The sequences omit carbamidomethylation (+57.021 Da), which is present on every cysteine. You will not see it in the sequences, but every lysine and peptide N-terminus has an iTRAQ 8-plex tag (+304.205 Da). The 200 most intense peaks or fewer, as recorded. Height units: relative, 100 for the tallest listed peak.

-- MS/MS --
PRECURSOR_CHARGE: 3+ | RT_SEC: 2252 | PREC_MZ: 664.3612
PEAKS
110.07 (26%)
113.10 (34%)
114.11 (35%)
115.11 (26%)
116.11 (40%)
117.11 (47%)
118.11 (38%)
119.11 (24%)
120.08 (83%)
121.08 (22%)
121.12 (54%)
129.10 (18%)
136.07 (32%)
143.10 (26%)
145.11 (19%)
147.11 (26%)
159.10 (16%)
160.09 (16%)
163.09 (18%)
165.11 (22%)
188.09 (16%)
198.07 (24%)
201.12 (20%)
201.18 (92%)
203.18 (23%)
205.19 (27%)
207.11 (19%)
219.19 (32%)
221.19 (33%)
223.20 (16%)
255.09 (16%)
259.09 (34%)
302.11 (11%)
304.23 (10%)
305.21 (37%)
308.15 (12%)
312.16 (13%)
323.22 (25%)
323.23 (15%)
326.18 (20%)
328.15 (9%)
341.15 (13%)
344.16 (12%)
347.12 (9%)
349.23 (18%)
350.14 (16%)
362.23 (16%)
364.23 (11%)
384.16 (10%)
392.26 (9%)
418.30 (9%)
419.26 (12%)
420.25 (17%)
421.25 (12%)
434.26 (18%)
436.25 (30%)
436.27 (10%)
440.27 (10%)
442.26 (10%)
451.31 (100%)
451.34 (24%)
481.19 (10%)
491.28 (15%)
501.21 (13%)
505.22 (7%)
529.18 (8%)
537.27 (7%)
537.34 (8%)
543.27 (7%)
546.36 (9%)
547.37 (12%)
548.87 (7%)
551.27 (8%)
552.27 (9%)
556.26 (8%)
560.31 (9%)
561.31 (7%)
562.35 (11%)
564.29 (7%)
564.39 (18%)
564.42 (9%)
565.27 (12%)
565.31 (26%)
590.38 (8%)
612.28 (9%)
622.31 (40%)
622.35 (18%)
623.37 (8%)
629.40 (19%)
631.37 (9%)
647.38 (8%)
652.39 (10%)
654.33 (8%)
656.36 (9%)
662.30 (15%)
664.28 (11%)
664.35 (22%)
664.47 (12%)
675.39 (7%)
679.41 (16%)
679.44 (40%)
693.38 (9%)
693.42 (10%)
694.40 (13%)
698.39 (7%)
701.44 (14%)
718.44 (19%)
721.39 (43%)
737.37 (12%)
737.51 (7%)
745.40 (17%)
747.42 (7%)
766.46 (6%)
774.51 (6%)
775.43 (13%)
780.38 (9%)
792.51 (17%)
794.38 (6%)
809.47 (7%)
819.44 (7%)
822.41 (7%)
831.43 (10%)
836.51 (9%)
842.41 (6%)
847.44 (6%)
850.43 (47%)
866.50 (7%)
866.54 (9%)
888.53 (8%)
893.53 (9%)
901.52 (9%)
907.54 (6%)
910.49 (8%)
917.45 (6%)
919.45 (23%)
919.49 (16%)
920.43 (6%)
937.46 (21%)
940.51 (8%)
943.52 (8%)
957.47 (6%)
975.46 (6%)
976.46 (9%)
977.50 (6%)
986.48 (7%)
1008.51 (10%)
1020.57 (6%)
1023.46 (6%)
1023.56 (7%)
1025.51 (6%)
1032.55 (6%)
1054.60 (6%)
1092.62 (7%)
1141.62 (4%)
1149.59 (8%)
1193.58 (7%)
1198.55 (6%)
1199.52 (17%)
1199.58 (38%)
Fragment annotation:
y1: 451.31
y2: 564.39
y3: 679.44
y4: 792.51
y5: 907.54
y6: 1054.60
y7: 1141.62
b1: 436.25
b2: 565.31
b3: 622.31
b4: 721.39
b5: 850.43
b6: 937.46
y2-17: 547.37
b6-18: 919.45
precursor(3+): 664.35
whole tag: 305.21
tag reporter: 113.10
tag reporter: 114.11
tag reporter: 115.11
tag reporter: 116.11
tag reporter: 117.11
tag reporter: 118.11
tag reporter: 119.11
tag reporter: 121.12
First choice: MEGVESFDIN[Deamidated]LK (prob. 0.85) / MEGVESFDINLK at M+1 (prob. 0.10)
The extra dalton could be deamidation or an isotope peak.
Modifications: deamidation on N10
Formula: C74[13C]14H143N19[15N]2O28S
Monoisotopic mass: 1990.0543 Da
Mass error: +3.8 ppm
Cleavages seen: 11 of 11
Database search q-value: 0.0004
Stretches of unproven order: none

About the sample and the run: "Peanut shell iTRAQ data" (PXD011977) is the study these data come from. The sample analysed here came from Arachis hypogaea. The sample: run type: fraction series; material: shell; extract: high-pH reversed-phase peptide fraction; itraq channels: mixed treatment conditions. For digestion, trypsin was used. The experiment used TripleTOF 5600 as its mass spectrometer.